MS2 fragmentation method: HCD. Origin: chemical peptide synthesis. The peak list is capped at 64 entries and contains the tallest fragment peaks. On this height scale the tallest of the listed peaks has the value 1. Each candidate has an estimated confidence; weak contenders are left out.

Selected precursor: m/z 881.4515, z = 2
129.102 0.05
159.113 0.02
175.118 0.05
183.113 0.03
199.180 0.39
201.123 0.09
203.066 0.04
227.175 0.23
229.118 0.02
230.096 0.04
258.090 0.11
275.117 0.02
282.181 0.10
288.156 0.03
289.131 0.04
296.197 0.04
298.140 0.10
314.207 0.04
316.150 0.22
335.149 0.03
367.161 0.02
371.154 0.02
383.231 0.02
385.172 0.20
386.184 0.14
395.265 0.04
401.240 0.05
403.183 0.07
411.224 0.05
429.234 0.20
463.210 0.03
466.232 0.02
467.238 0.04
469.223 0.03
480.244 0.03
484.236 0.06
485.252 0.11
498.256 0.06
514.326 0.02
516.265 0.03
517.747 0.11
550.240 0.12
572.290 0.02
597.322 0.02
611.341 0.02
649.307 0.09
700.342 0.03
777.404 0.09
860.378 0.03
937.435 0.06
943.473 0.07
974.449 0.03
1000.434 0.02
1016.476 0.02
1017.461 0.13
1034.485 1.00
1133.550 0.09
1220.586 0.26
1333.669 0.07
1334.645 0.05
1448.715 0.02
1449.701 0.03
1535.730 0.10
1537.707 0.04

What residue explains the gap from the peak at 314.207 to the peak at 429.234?
Here the gap is 115.027, a match for aspartate (D) with its residue mass of 115.027.

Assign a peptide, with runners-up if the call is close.
IISDISVPC[+57.0215]KVSQC[+57.0215]R [99%]

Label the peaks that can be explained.
y1+ at 175.118, y2+ at 335.149, y3+ at 463.210, y4+ at 550.240, y5+ at 649.307, y6+ at 777.404, y7+ at 937.435, y7++ at 469.223, y8+ at 1034.485, y8++ at 517.747, y9+ at 1133.550, y10+ at 1220.586, y11+ at 1333.669, y13+ at 1535.730, b2+ at 227.175, b3+ at 314.207, b4+ at 429.234, y8-H2O+ at 1016.476, y8-NH3+ at 1017.461, b3-H2O+ at 296.197, b4-H2O+ at 411.224, b6-H2O+ at 611.341, a2+ at 199.180, a4+ at 401.240, int(IS-H2O) at 183.113, int(IS) at 201.123, int(SD) at 203.066, int(DI) at 229.118, int(PC[+57.0215]-CO) at 230.096, int(PC[+57.0215]) at 258.090, int(C[+57.0215]K) at 289.131, int(ISD-H2O) at 298.140, int(ISD) at 316.150, int(PC[+57.0215]K) at 386.184, int(SDIS) at 403.183, int(VPC[+57.0215]K) at 485.252, int(PC[+57.0215]KVS) at 572.290, int(PC[+57.0215]KVSQ) at 700.342

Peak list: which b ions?
b2, b3 and b4.